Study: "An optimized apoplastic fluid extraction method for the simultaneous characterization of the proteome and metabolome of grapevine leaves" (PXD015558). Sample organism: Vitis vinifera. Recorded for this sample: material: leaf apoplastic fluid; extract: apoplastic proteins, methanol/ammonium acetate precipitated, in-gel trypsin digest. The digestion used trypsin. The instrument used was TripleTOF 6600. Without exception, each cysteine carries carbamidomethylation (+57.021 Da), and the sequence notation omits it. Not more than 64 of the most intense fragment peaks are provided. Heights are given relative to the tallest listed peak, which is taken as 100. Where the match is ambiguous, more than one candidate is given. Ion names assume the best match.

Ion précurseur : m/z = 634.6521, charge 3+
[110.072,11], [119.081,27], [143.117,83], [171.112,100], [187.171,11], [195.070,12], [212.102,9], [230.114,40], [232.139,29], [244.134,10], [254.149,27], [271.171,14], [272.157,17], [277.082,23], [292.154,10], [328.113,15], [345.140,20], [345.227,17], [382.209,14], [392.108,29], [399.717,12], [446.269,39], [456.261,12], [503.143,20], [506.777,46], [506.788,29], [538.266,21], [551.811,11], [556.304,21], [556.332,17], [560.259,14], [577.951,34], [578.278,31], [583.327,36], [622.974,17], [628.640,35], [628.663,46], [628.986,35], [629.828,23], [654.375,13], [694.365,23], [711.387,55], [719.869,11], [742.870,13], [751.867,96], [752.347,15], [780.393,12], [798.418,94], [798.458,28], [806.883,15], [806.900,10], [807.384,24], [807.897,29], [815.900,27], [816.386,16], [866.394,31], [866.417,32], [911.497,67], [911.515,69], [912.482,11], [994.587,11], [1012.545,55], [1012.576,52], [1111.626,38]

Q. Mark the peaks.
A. Imm-H at 110.072; a2 at 143.117; b2 at 171.112; int(TQ-18) at 212.102; int(TQ) at 230.114; y2 at 232.139; b3-18 at 254.149; b3 at 272.157; int(EM[Oxidation]) at 277.082; int(TQD) at 345.140; y3 at 345.227; b4-18 at 382.209; int(DEM[Oxidation]) at 392.108; y8(2+) at 399.717; y4 at 446.269; y9(2+) at 456.261; y10(2+) at 506.777; y11(2+) at 556.304; y16(3+) at 577.951; y16(3+) isotope at 578.278; y5 at 583.327; precursor-18(3+) at 628.640; precursor-17(3+) at 628.986; y12(2+) at 629.828; y6 at 654.375; y13(2+) at 694.365; y7 at 711.387; y14-64(2+) at 719.869; y14-18(2+) at 742.870; y14(2+) at 751.867; y8-18 at 780.393; y8 at 798.418; y15-18(2+) at 806.883; y15-17(2+) at 807.384; y15-17(2+) isotope at 807.897; y15(2+) at 815.900; y16(2+) at 866.417; y9 at 911.497; y10 at 1012.545; y11 at 1111.626

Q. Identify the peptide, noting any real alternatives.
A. GLTQDEM[Oxidation]VTLSGAHTIGR
How sure: 99%